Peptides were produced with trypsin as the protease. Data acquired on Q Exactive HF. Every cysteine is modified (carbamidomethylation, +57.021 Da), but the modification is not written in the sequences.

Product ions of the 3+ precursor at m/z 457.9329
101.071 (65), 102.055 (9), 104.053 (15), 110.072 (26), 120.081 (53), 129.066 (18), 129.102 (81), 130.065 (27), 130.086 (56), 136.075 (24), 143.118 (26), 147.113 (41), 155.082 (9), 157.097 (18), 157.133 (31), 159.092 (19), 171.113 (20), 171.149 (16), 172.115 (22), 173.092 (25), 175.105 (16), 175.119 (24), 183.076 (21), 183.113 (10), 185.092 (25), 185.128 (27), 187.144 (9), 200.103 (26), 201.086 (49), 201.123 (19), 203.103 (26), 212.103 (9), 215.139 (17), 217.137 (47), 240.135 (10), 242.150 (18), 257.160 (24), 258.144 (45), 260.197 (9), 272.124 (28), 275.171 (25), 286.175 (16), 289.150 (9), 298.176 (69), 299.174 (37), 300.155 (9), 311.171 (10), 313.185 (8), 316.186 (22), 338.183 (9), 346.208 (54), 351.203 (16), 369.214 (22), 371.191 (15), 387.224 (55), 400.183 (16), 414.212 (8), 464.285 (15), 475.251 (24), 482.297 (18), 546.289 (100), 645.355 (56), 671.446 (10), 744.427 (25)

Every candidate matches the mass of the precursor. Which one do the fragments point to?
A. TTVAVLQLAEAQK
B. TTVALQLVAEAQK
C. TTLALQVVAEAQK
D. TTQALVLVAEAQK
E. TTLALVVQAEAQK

Candidate C.

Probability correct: 99%
Interpreted peaks: 147.11 = y(1); 275.17 = y(2); 346.21 = y(3); 475.25 = y(4); 546.29 = y(5); 645.36 = y(6); 744.43 = y(7); 203.10 = b(2); 316.19 = b(3); 387.22 = b(4); 129.10 = y(1)-H2O; 130.09 = y(1)-NH3; 257.16 = y(2)-H2O; 258.14 = y(2)-NH3; 185.09 = b(2)-H2O; 298.18 = b(3)-H2O; 369.21 = b(4)-H2O; 482.30 = b(5)-H2O; 175.11 = a(2); 272.12 = AEA internal; 286.18 = TLA internal; 300.16 = VAE internal; 313.19 = ALQ internal; 371.19 = VAEA internal; 400.18 = AEAQ internal; 101.07 = imm Q; 102.06 = imm E